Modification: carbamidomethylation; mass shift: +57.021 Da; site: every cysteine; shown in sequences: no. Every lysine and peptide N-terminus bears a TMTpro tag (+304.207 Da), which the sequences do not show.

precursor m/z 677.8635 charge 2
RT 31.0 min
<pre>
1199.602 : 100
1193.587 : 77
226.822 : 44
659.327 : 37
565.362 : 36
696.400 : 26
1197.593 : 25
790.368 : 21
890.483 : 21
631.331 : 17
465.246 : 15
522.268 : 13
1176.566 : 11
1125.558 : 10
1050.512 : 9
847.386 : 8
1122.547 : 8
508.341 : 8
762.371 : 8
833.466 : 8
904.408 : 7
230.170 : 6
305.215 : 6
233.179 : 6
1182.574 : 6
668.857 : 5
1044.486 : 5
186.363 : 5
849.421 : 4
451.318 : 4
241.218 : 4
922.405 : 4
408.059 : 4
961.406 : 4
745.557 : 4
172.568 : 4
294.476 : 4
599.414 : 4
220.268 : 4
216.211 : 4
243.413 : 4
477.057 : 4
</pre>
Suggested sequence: CGHMGGK (0.99)
Mods: only the fixed ones | Formula: C44[13C]14H97N13[15N]4O15S2 | Calculated mass: 1353.7143 Da | Error: -1.3 ppm | Share of listed intensity explained: 40% | Bonds covered: 6 of 6 | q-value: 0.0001
Peaks accounted for:
- 659.327: b3
- 565.362: y3
- 696.400: y4
- 790.368: b4
- 890.483: y6
- 631.331: a3
- 465.246: b1
- 522.268: b2
- 847.386: b5
- 508.341: y2
- 762.371: a4
- 833.466: y5
- 904.408: b6
- 305.215: tag ion
- 668.857: prec-H2O++
- 451.318: y1

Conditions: Proteolytic enzyme: trypsin. Spectra were acquired on Orbitrap Fusion Lumos.